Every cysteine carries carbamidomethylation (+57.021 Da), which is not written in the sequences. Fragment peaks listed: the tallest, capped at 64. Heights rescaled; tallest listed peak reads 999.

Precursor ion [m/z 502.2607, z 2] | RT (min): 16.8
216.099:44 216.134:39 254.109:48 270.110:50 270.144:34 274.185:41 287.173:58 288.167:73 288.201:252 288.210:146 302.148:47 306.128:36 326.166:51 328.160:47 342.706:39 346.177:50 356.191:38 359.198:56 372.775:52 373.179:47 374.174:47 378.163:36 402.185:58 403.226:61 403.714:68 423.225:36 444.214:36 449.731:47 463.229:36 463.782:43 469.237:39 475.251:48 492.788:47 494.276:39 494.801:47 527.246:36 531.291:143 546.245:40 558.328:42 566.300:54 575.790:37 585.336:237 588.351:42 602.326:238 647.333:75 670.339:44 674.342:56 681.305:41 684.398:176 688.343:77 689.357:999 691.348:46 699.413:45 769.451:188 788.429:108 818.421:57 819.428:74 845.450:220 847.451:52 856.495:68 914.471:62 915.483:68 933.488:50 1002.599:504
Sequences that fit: {"ASGVSAQDLR": "confident"}
Chemical formula: C40H70N14O16; Error: -2.6 ppm; Protein's organism: Caulobacter vibrioides
Peak annotations:
| m/z | ion |
|---|---|
| 288.201 | y2+ +LR |
| 403.226 | y3+ +D |
| 531.291 | y4+ +Q |
| 602.326 | y5+ +A |
| 689.357 | y6+ +S |
| 788.429 | y7+ +V |
| 845.450 | y8+ +G |
| 423.225 | y8++ |
| 216.099 | b3+ +ASG |
| 914.471 | y9-H2O+ |

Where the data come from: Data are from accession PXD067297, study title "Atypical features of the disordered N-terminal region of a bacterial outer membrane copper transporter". The sample was taken from Caulobacter vibrioides NA1000. Sample conditions: strain: NA1000; medium: PYE. Proteins were digested with trypsin. For these measurements the instrument was timsTOF Pro.